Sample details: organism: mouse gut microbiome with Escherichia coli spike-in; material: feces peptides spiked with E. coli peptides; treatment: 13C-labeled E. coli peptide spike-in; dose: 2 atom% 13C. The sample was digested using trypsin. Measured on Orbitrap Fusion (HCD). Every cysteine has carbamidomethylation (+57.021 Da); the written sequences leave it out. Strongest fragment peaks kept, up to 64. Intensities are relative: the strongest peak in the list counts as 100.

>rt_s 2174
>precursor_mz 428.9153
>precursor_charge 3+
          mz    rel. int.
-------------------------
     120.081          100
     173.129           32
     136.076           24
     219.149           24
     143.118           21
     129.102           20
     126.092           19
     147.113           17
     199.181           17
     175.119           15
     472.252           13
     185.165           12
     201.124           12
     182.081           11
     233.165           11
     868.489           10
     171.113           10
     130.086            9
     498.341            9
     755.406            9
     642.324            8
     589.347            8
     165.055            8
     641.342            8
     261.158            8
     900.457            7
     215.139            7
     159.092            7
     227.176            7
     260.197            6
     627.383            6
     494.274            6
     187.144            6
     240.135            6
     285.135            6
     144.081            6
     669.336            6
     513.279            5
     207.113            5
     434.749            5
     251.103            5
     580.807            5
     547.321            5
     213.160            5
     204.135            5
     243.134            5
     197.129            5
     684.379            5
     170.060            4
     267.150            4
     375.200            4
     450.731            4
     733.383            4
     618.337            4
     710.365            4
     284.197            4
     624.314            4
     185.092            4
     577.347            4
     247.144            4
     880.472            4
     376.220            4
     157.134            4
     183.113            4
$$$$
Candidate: FVAVLIEHTAGK, very strong
Elemental formula: C60H97N15O16; Calculated mass: 1283.7238 Da; Explained intensity: 36%; Cleavages seen: 8 of 11; Neutral mass: 1283.724 Da
Peak annotations:
120.081 F immonium
129.102 y1-H2O
130.086 y1-NH3
147.113 y1
204.135 y2
219.149 a2
247.144 b2
284.197 int. AVL
376.220 y4
434.749 y8²⁺
513.279 y5
624.314 y6-H2O
642.324 y6
755.406 y7
868.489 y8